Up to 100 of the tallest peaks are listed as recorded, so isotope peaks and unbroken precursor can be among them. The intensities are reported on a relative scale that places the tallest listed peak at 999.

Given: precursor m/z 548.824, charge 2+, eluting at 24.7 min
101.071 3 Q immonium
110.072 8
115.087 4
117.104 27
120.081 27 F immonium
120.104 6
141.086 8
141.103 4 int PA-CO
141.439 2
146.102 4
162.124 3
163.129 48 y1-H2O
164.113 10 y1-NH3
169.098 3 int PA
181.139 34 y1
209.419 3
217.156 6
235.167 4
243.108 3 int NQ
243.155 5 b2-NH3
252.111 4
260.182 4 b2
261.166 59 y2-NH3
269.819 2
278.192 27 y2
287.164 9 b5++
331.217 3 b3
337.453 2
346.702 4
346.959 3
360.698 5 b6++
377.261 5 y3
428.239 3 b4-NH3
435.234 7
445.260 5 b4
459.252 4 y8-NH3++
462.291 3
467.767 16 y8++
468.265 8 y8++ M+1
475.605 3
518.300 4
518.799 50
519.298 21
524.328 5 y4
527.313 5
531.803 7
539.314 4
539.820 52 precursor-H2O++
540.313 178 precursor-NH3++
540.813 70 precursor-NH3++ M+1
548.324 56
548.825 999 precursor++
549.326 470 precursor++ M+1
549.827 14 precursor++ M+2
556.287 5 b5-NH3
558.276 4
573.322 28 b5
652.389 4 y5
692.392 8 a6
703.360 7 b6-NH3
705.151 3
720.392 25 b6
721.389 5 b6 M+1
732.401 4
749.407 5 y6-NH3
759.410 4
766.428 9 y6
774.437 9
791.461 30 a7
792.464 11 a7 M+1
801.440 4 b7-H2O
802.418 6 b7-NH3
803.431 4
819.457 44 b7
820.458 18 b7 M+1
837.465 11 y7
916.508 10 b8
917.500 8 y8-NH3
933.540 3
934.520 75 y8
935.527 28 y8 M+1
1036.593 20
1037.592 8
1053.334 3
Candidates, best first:
* R[Label:13C(6)]PANQFVPR[Label:13C(6)] 99%
Molecular formula: C36[13C]12H77N17O12 | Theoretical neutral mass: 1095.6340 Da | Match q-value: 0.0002 | Protein: Casein kinase II subunit beta (CSNK2B, P67870) | Species: Homo sapiens | Observed mass: 1095.633 Da

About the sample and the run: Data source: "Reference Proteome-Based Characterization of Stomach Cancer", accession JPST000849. Taxonomy: Homo sapiens. The peptides result from digestion with trypsin. Spectra were recorded on Q Exactive using HCD fragmentation.